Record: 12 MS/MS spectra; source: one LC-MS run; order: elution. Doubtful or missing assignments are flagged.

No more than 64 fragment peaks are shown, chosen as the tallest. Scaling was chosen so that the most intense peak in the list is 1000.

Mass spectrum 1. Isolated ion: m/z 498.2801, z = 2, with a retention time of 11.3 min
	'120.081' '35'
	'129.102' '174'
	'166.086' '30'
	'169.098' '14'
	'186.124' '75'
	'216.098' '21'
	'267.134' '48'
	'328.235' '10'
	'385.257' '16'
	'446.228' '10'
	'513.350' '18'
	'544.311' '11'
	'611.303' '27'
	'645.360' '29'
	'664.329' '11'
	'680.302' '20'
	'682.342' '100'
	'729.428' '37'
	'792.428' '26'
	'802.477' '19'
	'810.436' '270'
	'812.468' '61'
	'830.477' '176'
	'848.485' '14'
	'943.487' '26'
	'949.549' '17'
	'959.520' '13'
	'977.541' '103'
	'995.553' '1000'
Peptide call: GKKAKSETF, secure, 99%
PTMs: none; Formula: C44H74N12O14; Cleavages seen: 6 of 8; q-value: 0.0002; Taxon: Homo sapiens; Precursor neutral mass: 994.546 Da
Assignments:
| m/z | ion |
|---|---|
| 995.553 | parent |
| 810.436 | y7 |
| 830.477 | b8 |
| 682.342 | y6 |
| 186.124 | b2 |
| 812.468 | b8-H2O |
| 267.134 | y2 |
| 729.428 | b7 |
| 120.081 | Imm-F |
| 166.086 | y1 |
| 611.303 | y5 |
| 792.428 | y7-H2O |
| 802.477 | a8 |
| 513.350 | b5 |
| 385.257 | b4 |
| 169.098 | b2-NH3 |
| 664.329 | y6-H2O |
| 446.228 | KSET internal |
| 328.235 | KKA internal |

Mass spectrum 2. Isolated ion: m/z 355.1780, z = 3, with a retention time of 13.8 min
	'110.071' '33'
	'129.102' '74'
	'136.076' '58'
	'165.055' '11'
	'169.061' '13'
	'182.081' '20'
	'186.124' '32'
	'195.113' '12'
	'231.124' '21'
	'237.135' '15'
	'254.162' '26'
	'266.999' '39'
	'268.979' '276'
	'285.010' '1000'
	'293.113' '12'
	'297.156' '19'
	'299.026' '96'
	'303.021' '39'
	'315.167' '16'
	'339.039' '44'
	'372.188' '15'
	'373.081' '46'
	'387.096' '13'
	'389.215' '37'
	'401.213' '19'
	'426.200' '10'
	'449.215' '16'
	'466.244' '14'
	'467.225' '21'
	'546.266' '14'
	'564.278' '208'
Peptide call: GKEGQPREY, secure, 99%
PTMs: none; Formula: C45H70N14O16; Cleavages seen: 6 of 8; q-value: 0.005; Taxon: Homo sapiens; Precursor neutral mass: 1062.512 Da
Assignments:
| m/z | ion |
|---|---|
| 564.278 | y4 |
| 136.076 | Imm-Y |
| 186.124 | b2 |
| 467.225 | y3 |
| 182.081 | y1 |
| 297.156 | b3-H2O |
| 315.167 | b3 |
| 449.215 | y3-H2O |
| 372.188 | b4 |
| 546.266 | y4-H2O |
| 293.113 | y2-H2O |

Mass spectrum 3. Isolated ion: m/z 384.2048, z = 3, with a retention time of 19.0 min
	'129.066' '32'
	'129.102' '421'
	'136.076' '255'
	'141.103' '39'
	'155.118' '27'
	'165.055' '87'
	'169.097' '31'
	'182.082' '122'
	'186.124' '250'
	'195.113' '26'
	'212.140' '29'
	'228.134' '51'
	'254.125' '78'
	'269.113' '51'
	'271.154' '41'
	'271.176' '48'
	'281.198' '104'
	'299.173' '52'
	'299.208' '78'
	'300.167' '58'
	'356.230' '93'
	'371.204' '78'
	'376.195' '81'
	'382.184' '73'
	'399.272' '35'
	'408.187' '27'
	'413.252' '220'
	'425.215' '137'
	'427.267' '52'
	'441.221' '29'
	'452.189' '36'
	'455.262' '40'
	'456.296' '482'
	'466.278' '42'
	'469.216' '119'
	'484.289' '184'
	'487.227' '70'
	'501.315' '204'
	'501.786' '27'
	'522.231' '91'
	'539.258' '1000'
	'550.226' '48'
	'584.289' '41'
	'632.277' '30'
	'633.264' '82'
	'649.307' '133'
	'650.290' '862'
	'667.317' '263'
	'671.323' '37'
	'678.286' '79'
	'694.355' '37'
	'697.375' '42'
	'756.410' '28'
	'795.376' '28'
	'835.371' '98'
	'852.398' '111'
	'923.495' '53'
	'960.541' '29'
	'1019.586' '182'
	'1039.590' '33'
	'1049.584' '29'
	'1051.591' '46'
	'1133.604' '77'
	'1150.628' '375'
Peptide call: GKIGGAQNRSY, secure, 99%
PTMs: none; Formula: C48H79N17O16; Cleavages seen: 9 of 10; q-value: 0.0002; Taxon: Homo sapiens; Precursor neutral mass: 1149.593 Da
Assignments:
| m/z | ion |
|---|---|
| 539.258 | y4 |
| 650.290 | y5-NH3 |
| 456.296 | a6 |
| 667.317 | y5 |
| 136.076 | Imm-Y |
| 186.124 | b2 |
| 413.252 | b5 |
| 484.289 | b6 |
| 425.215 | y3 |
| 649.307 | y5-H2O |
| 182.082 | y1 |
| 852.398 | y8 |
| 281.198 | b3-H2O |
| 835.371 | y8-NH3 |
| 356.230 | b4 |
| 522.231 | y4-NH3 |
| 299.208 | b3 |
| 299.173 | IGGA internal |
| 269.113 | y2 |
| 228.134 | IGG internal |
| 466.278 | b6-H2O |
| 271.154 | NR internal |
| 141.103 | b3-H2O 2+ |
| 129.066 | GA internal |
| 169.097 | b2-NH3 |
| 795.376 | y7 |
| 408.187 | y3-NH3 |

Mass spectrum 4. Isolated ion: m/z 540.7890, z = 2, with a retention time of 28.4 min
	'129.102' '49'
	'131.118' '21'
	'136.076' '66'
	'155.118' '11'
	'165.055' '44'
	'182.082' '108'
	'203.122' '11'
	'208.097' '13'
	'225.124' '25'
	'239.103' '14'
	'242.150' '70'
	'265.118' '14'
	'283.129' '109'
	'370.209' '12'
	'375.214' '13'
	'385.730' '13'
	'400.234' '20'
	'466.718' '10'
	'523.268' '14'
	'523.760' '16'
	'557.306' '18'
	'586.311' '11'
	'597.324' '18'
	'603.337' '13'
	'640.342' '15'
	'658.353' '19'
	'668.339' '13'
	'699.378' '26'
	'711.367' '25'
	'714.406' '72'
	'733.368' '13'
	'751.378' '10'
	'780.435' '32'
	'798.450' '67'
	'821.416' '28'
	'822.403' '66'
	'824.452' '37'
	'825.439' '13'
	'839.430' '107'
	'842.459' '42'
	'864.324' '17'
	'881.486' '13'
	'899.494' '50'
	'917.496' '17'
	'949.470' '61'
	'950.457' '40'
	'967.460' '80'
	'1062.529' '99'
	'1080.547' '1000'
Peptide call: IQQNKSVTY, secure, 99%
PTMs: none; Formula: C47H77N13O16; Cleavages seen: 6 of 8; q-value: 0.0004; Taxon: Homo sapiens; Precursor neutral mass: 1079.563 Da
Assignments:
| m/z | ion |
|---|---|
| 283.129 | y2 |
| 182.082 | y1 |
| 839.430 | y7 |
| 242.150 | b2 |
| 798.450 | b7 |
| 136.076 | Imm-Y |
| 822.403 | y7-NH3 |
| 949.470 | y8-H2O |
| 899.494 | b8 |
| 950.457 | y8-NH3 |
| 780.435 | b7-H2O |
| 821.416 | y7-H2O |
| 699.378 | b6 |
| 225.124 | b2-NH3 |
| 711.367 | y6 |
| 597.324 | y5 |
| 265.118 | y2-H2O |
| 881.486 | b8-H2O |
| 370.209 | b3 |

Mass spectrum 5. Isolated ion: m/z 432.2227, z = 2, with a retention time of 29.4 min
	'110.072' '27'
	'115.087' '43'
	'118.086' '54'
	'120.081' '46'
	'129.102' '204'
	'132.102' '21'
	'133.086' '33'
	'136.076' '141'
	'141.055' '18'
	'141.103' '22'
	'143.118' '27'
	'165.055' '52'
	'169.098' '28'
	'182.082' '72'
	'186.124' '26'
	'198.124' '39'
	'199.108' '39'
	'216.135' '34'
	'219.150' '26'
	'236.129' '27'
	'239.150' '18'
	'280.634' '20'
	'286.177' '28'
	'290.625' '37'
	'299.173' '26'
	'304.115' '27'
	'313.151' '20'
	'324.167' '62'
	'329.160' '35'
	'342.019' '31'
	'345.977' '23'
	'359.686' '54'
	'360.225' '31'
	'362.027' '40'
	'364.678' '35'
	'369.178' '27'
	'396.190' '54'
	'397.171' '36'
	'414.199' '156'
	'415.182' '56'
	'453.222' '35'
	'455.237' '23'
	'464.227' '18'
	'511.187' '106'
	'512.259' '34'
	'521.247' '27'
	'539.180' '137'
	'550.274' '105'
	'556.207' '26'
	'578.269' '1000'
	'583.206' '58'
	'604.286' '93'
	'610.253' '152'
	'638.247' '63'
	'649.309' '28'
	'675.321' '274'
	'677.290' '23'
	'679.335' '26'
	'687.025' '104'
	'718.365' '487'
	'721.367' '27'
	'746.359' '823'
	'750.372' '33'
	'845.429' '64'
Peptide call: SRYGGGPAV, secure, 98%
PTMs: none; Formula: C37H58N12O12; Cleavages seen: 5 of 8; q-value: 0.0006; Taxon: Homo sapiens; Precursor neutral mass: 862.431 Da
Assignments:
| m/z | ion |
|---|---|
| 578.269 | b6 |
| 746.359 | b8 |
| 718.365 | a8 |
| 675.321 | b7 |
| 136.076 | Imm-Y |
| 550.274 | a6 |
| 118.086 | y1 |
| 329.160 | b7-H2O 2+ |
| 364.678 | b8-H2O 2+ |
| 286.177 | y3 |
| 169.098 | PA internal |
| 521.247 | b5 |
| 141.103 | PA-CO internal |
| 280.634 | b6-H2O 2+ |
| 464.227 | b4 |

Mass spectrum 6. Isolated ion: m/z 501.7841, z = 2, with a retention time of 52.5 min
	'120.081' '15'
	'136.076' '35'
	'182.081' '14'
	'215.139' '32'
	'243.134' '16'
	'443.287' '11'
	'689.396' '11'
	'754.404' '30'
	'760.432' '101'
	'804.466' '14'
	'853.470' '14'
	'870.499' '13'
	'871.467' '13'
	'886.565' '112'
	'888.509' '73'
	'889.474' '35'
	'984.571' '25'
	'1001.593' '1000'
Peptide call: LEALRNSSL, uncertain, 45% or LEAGRDKTI, uncertain, 45%
More than one sequence is compatible with the scan.
Precursor neutral mass: 1001.554 Da
Assignments under the best match:
| m/z | ion |
|---|---|
| 760.432 | y7 |
| 889.474 | y8 |
| 215.139 | a2 |
| 243.134 | b2 |
| 871.467 | b8 |
| 689.396 | y6 |

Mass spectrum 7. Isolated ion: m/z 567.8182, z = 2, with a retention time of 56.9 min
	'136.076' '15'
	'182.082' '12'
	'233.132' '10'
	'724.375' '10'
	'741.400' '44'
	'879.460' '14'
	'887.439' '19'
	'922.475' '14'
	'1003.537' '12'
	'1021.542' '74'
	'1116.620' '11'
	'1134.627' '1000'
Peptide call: VRVDRDYVL, probable, 90%
PTMs: none; Formula: C50H83N15O15; Cleavages seen: 3 of 8; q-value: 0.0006; Taxon: Homo sapiens; Precursor neutral mass: 1133.622 Da
Assignments:
| m/z | ion |
|---|---|
| 1134.627 | parent |
| 741.400 | b6 |
| 887.439 | b7-NH3 |
| 136.076 | Imm-Y |
| 879.460 | y7 |
| 1003.537 | b8 |
| 724.375 | b6-NH3 |

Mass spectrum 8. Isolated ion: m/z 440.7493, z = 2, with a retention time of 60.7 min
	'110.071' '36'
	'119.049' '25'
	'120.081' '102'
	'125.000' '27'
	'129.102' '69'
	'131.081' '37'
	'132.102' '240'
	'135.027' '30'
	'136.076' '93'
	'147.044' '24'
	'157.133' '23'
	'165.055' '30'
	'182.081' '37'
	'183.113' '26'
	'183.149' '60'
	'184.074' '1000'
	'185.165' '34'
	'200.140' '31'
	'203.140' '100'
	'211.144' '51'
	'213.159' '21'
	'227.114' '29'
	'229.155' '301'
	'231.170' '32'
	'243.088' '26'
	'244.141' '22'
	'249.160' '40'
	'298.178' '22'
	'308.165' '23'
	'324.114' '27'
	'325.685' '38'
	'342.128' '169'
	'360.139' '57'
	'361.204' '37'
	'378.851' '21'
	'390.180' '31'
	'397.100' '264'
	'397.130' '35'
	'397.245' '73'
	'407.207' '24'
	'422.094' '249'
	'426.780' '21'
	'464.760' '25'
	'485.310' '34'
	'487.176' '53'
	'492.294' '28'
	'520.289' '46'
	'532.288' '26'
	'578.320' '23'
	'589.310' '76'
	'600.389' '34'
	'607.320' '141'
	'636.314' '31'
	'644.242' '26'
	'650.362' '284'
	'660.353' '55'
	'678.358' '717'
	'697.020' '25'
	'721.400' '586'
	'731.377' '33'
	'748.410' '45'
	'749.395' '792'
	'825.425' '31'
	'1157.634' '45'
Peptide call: SRYLSAAL, secure, 99%
PTMs: none; Formula: C39H65N11O12; Cleavages seen: 6 of 7; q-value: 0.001; Taxon: Homo sapiens; Precursor neutral mass: 879.484 Da
Assignments:
| m/z | ion |
|---|---|
| 749.395 | b7 |
| 678.358 | b6 |
| 721.400 | a7 |
| 650.362 | a6 |
| 132.102 | y1 |
| 607.320 | b5 |
| 203.140 | y2 |
| 136.076 | Imm-Y |
| 589.310 | b5-H2O |
| 660.353 | b6-H2O |
| 520.289 | b4 |
| 361.204 | y4 |
| 390.180 | b3-NH3 |
| 227.114 | b2-NH3 |
| 492.294 | a4 |
| 407.207 | b3 |
| 244.141 | b2 |

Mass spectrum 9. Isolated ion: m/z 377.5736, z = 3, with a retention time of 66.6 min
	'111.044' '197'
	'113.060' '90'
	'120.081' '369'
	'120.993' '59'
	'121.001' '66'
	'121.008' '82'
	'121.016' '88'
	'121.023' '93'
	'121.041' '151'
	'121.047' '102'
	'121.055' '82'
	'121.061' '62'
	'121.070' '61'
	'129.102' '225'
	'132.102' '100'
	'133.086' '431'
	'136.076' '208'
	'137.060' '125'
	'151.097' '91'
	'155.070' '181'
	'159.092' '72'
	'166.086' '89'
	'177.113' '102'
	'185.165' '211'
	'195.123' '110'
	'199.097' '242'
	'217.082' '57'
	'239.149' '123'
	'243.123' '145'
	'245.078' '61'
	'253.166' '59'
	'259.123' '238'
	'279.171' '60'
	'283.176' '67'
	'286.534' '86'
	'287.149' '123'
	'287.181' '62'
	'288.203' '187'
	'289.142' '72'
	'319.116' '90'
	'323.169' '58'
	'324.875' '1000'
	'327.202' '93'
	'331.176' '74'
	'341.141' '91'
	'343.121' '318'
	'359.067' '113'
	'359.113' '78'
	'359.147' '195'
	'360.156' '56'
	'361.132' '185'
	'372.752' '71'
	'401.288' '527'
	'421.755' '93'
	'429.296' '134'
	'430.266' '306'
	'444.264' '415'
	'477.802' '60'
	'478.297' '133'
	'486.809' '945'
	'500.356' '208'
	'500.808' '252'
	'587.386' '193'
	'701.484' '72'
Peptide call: KKWTSVIRL, probable, 90%
PTMs: none; Formula: C53H91N15O12; Cleavages seen: 6 of 8; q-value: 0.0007; Taxon: Homo sapiens; Precursor neutral mass: 1129.699 Da
Assignments:
| m/z | ion |
|---|---|
| 401.288 | y3 |
| 129.102 | b2 2+ |
| 500.356 | y4 |
| 587.386 | y5 |
| 288.203 | y2 |
| 132.102 | y1 |
| 159.092 | Imm-W |

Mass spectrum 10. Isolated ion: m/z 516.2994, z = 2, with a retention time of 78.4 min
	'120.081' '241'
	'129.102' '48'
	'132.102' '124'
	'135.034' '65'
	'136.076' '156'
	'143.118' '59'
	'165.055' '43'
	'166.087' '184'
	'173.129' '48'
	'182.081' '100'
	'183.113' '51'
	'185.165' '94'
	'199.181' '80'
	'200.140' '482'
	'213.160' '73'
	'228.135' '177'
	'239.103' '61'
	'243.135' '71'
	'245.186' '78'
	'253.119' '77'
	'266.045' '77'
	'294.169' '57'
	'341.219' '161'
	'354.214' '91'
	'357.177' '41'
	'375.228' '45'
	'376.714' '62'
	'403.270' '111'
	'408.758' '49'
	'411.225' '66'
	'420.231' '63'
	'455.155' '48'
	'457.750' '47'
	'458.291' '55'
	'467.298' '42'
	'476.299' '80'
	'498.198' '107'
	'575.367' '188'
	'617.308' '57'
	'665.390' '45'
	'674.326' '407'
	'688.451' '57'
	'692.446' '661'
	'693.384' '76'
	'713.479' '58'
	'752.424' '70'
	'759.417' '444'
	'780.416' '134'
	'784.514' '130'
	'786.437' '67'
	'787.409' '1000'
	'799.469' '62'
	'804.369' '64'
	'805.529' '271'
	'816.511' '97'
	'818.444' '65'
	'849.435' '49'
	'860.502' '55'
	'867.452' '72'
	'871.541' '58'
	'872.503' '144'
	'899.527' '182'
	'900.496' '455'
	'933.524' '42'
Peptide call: HRHWGLLL, probable, 95%
PTMs: none; Formula: C49H74N16O9; Cleavages seen: 5 of 7; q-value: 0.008; Taxon: Homo sapiens; Precursor neutral mass: 1030.584 Da
Assignments:
| m/z | ion |
|---|---|
| 787.409 | b6 |
| 900.496 | b7 |
| 759.417 | a6 |
| 674.326 | b5 |
| 872.503 | a7 |
| 132.102 | y1 |
| 245.186 | y2 |
| 617.308 | b4 |
| 294.169 | b2 |
Likely also present: NLLPKLHVV, 2+, precursor 516.83. Ions: b2 228.135, b3 341.219, y3 354.214, y4 467.298, y6 692.446, y7 805.529, b7 816.511

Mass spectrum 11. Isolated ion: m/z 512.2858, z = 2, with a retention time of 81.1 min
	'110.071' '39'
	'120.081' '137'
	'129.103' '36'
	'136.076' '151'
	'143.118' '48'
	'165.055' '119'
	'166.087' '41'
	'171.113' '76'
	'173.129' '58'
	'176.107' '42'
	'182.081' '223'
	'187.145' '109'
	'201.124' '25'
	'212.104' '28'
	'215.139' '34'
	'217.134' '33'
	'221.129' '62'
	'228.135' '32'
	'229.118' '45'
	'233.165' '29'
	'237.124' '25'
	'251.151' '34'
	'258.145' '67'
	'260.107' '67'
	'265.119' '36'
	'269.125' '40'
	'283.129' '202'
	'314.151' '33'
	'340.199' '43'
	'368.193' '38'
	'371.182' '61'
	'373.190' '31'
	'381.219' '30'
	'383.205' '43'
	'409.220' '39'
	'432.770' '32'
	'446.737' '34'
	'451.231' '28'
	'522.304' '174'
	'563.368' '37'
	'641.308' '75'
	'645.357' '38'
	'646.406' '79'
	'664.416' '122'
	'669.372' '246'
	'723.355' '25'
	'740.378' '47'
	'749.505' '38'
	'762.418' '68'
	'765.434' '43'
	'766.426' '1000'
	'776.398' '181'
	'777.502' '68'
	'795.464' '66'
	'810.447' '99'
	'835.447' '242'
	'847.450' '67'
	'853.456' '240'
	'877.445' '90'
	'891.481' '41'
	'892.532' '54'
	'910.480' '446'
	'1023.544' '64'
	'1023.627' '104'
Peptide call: IGSPFLRAY, secure, 99%
PTMs: none; Formula: C49H74N12O12; Cleavages seen: 7 of 8; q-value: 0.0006; Taxon: Homo sapiens; Precursor neutral mass: 1022.557 Da
Assignments:
| m/z | ion |
|---|---|
| 766.426 | y6 |
| 910.480 | y8 |
| 669.372 | y5 |
| 835.447 | y7-H2O |
| 853.456 | y7 |
| 182.081 | y1 |
| 522.304 | y4 |
| 136.076 | Imm-Y |
| 120.081 | Imm-F |
| 171.113 | b2 |
| 258.145 | b3 |
| 143.118 | a2 |
| 409.220 | y3 |
| 446.737 | y8-H2O 2+ |

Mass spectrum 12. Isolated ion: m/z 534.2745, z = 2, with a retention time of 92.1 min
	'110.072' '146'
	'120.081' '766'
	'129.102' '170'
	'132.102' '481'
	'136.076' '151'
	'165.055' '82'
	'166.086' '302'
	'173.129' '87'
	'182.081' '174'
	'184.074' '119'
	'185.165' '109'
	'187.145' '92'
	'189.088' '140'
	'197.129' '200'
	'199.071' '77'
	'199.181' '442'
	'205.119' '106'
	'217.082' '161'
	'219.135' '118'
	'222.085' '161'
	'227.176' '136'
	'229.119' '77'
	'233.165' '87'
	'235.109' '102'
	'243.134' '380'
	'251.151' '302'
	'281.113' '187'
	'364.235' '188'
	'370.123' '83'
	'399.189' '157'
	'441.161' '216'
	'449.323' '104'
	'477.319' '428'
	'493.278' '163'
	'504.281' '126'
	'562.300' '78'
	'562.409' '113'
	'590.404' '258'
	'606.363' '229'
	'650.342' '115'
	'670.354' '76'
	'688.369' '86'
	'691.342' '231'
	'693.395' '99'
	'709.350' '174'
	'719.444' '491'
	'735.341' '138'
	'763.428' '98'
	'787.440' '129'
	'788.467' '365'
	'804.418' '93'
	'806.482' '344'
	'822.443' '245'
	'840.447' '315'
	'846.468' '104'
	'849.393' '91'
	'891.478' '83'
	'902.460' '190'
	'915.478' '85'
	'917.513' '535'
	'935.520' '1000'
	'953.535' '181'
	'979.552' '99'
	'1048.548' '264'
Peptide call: FKLDPSVDF, probable, 90%
PTMs: none; Formula: C51H74N10O15; Cleavages seen: 4 of 8; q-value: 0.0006; Taxon: Homo sapiens; Precursor neutral mass: 1066.534 Da
Assignments:
| m/z | ion |
|---|---|
| 120.081 | Imm-F |
| 166.086 | y1 |
| 902.460 | b8 |
| 281.113 | y2 |
| 787.440 | b7 |
| 504.281 | b4 |
| 688.369 | b6 |
| 670.354 | b6-H2O |

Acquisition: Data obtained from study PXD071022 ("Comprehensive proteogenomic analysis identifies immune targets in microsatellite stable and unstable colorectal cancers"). The sample was obtained from Homo sapiens. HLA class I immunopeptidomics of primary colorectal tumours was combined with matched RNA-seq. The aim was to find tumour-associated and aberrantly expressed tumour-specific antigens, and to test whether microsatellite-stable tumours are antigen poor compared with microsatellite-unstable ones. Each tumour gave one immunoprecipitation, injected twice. Conditions of this sample: material: primary tumor tissue (colon); clinical group: colorectal adenocarcinoma; extract: HLA class I peptides (W6/32 immunoprecipitation). Digestion enzyme: none used. Note that the instrument was Orbitrap Ascend.